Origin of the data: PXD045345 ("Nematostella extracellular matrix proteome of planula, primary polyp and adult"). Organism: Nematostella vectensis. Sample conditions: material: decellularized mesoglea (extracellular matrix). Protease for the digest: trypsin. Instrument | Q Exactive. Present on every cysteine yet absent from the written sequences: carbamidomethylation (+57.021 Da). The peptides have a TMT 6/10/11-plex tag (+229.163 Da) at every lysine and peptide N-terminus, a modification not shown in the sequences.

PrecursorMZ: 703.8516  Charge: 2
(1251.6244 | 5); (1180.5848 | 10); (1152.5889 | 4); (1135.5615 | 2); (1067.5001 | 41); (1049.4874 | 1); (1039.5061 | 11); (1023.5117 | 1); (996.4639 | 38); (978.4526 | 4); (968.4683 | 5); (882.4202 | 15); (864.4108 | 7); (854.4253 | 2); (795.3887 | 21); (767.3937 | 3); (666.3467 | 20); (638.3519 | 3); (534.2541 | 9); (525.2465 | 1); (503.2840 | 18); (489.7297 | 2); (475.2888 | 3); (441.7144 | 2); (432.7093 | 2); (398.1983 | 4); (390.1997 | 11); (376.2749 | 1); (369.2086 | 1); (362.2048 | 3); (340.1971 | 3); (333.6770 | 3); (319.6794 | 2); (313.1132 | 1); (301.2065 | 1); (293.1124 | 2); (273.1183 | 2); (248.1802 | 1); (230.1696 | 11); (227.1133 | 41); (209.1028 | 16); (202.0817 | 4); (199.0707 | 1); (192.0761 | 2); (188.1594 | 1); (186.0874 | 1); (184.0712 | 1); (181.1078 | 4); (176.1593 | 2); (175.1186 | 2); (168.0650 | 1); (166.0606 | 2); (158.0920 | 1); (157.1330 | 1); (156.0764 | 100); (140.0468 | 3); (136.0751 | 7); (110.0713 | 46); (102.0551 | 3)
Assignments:
102.06,Imm-E
110.07,Imm-H
136.08,Imm-Y
156.08,y1+
158.09,internal-NA-CO
184.07,internal-SN-H2O
186.09,internal-NA
202.08,internal-SN
209.10,y2-H2O+
227.11,y2+
230.17,intact tag
273.12,internal-SNA
293.11,internal-YE
340.20,y3+
362.20,a1+
390.20,b1+
475.29,a2+
503.28,b2+
638.35,a3+
666.35,b3+
767.39,a4+
795.39,b4+
854.43,a5+
864.41,b5-H2O+
882.42,b5+
968.47,a6+
978.45,b6-H2O+
996.46,b6+
1039.51,a7+
1049.49,b7-H2O+
1067.50,b7+
1152.59,a8+
1180.58,b8+
1251.62,b9+
Top hit: CLYESNAIAH [0.99]
PTMs: only the fixed ones; Mass error: +1.7 ppm; Protein match: Elongation factor 1-gamma (NEMVEDRAFT_v1g178546, A7RIW1); Location: 64-73; Species: Nematostella vectensis; Measured neutral mass: 1405.689 Da; Cleavage: one end was not made by the enzyme; Residues the ladder does not order: none